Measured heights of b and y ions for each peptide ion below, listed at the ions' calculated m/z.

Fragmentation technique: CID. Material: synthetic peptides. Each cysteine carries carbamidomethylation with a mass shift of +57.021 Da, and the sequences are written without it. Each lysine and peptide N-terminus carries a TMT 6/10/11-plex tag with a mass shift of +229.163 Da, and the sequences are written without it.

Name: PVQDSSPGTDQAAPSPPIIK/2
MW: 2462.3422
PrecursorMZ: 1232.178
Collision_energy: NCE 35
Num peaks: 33
376.276 140 y1
426.291 50 b2
489.360 160 y2
554.350 80 b3
602.444 50 y3
669.377 539 b4
699.497 110 y4
756.409 140 b5
796.549 999 y5
810.962 10 y14++
843.441 390 b6
883.581 90 y6
940.494 20 b7
980.634 999 y7
997.515 20 b8
1051.671 270 y8
1098.563 70 b9
1122.708 110 y9
1213.590 470 b10
1250.767 140 y10
1341.648 120 b11
1365.794 60 y11
1412.686 310 b12
1466.842 80 y12
1483.723 849 b13
1523.863 30 y13
1580.775 20 b14
1620.916 320 y14
1667.807 300 b15
1707.948 50 y15
1794.980 180 y16
1910.007 30 y17
1974.997 50 b18

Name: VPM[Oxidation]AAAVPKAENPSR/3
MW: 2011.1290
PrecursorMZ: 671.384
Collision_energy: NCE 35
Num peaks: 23
301.648 242 y5++
329.239 483 b1
359.204 48 y3
473.247 193 y4
564.322 306 y8++
573.327 32 b3
602.289 16 y5
613.856 113 y9++
644.364 161 b4
649.375 97 y10++
684.893 48 y11++
705.931 16 b10++
715.401 32 b5
720.412 161 y12++
770.452 210 b11++
786.438 97 b6
827.474 97 b12++
842.456 999 y14++
885.507 81 b7
919.516 97 b14++
1127.637 274 y8
1226.705 16 y9
1297.743 16 y10

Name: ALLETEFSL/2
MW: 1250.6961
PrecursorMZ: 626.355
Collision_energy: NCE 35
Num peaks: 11
219.134 333 y2
366.202 250 y3
495.245 125 y4
527.375 208 b3
596.293 167 y5
656.418 208 b4
725.335 42 y6
757.466 167 b5
886.508 999 b6
1033.577 957 b7
1120.609 42 b8

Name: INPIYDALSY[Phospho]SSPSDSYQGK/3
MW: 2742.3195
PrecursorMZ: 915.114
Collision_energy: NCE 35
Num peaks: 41
281.182 20 y3++
343.254 150 b1
362.713 10 y4++
376.276 430 y1
406.229 30 y5++
433.297 330 y2
457.297 110 b2
463.743 60 y6++
507.259 50 y7++
554.350 80 b3
555.785 879 y8++
561.356 330 y3
599.301 360 y9++
642.817 240 y10++
667.434 150 b4
724.419 200 y4
764.332 450 y11++
807.848 220 y12++
811.451 400 y5
830.497 290 b5
864.390 290 y13++
899.909 999 y14++
926.478 130 y6
945.524 160 b6
957.422 80 y15++
1013.510 120 y7
1016.561 370 b7
1038.954 90 y16++
1095.496 60 y17++
1110.563 959 y8
1129.646 519 b8
1144.022 50 y18++
1197.595 190 y9
1201.044 80 y19++
1216.677 160 b9
1284.627 260 y10
1459.707 130 b10
1527.657 30 y11
1546.739 130 b11
1614.689 30 y12
1633.771 190 b12

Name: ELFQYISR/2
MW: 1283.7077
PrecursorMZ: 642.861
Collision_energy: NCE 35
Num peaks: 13
262.151 50 y2
359.213 619 b1
375.235 90 y3
472.297 410 b2
538.298 160 y4
619.365 400 b3
666.357 170 y5
747.424 889 b4
813.425 480 y6
910.487 999 b5
926.509 779 y7
1023.571 539 b6
1110.603 400 b7

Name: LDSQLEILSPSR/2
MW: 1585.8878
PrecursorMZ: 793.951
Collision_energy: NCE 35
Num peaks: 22
343.254 207 b1
359.204 134 y3
446.236 183 y4
458.281 719 b2
521.798 24 y9++
545.313 110 b3
559.320 414 y5
565.314 12 y10++
622.828 24 y11++
672.404 634 y6
673.372 329 b4
786.456 244 b5
801.446 61 y7
914.531 219 y8
915.498 816 b6
1028.583 609 b7
1042.589 73 y9
1129.621 999 y10
1141.667 317 b8
1228.699 341 b9
1244.648 341 y11
1412.783 341 b11

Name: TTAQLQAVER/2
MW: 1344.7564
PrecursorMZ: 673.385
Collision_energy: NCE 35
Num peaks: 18
304.162 70 y2
331.218 250 b1
403.230 60 y3
432.266 220 b2
457.756 20 y8++
474.267 170 y4
503.303 320 b3
602.326 170 y5
631.361 999 b4
715.410 270 y6
744.445 420 b5
843.468 300 y7
872.504 529 b6
914.505 400 y8
943.541 529 b7
1015.553 689 y9
1042.609 370 b8
1171.652 559 b9

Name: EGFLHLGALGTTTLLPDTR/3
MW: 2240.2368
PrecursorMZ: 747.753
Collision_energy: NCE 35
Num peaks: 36
276.167 300 y2
359.213 10 b1
407.226 270 b5++
408.235 20 y7++
463.768 130 b6++
488.246 380 y4
492.279 360 b7++
527.798 539 b8++
563.303 40 b3
584.340 280 b9++
601.330 230 y5
612.851 300 b10++
629.854 20 y12++
663.374 130 b11++
676.387 180 b4
713.898 70 b12++
714.414 240 y6
764.422 90 b13++
783.436 10 y15++
813.446 210 b5
815.462 190 y7
820.964 330 b14++
877.506 999 b15++
916.510 170 y8
926.033 50 b16++
926.530 30 b6
983.551 390 b7
1017.557 120 y9
1034.070 20 b18++
1054.588 20 b8
1074.579 330 y10
1167.672 20 b9
1187.663 70 y11
1258.700 30 y12
1315.722 70 y13
1428.806 10 y14

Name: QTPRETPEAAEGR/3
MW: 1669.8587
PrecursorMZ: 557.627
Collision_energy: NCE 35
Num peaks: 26
175.119 20 y1
232.140 330 y2
356.719 60 b4++
358.229 50 b1
361.183 10 y3
365.180 80 y7++
415.704 30 y8++
421.240 70 b5++
432.220 40 y4
459.276 90 b2
471.764 80 b6++
503.257 140 y5
520.290 20 b7++
584.812 270 b8++
606.802 20 y11++
620.330 130 b9++
632.300 30 y6
655.849 50 b10++
657.326 60 y12++
712.430 20 b4
720.370 999 b11++
729.353 120 y7
748.881 150 b12++
830.400 30 y8
942.521 10 b6
959.443 20 y9

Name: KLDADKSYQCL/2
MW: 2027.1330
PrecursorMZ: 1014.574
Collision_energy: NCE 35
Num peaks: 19
501.305 10 b5++
587.428 180 b1
679.934 130 b6++
700.512 80 b2
723.450 90 b7++
804.982 180 b8++
815.539 999 b3
869.011 360 b9++
886.576 50 b4
949.026 90 b10++
1001.603 529 b5
1027.544 699 y6
1142.571 60 y7
1213.608 659 y8
1328.635 100 y9
1358.861 10 b6
1441.719 130 y10
1445.893 20 b7
1608.956 10 b8

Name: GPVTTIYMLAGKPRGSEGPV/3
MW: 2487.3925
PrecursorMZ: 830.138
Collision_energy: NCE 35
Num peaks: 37
287.192 40 b1
401.203 20 y4
483.313 60 b3
545.257 10 y6
578.338 30 y9++
584.361 60 b4
606.849 60 y10++
642.367 120 y11++
685.408 170 b5
698.909 70 y12++
701.358 40 y7
764.429 150 y13++
798.492 999 b6
846.002 460 b12++
894.528 40 b13++
902.503 50 y15++
953.027 60 y16++
961.556 200 b7
972.579 40 b14++
1001.090 10 b15++
1003.551 90 y17++
1044.606 20 b16++
1053.085 30 y18++
1092.596 130 b8
1101.611 190 y19++
1109.127 80 b17++
1137.638 50 b18++
1155.668 50 y9
1186.164 10 b19++
1205.680 70 b9
1212.690 220 y10
1276.717 50 b10
1283.727 150 y11
1333.739 20 b11
1396.811 80 y12
1527.851 30 y13
1690.997 40 b12

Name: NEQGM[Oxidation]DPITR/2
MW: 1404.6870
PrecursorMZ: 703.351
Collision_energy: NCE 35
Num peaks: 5
344.213 18 b1
473.256 54 b2
486.303 999 y4
601.330 36 y5
920.398 490 b6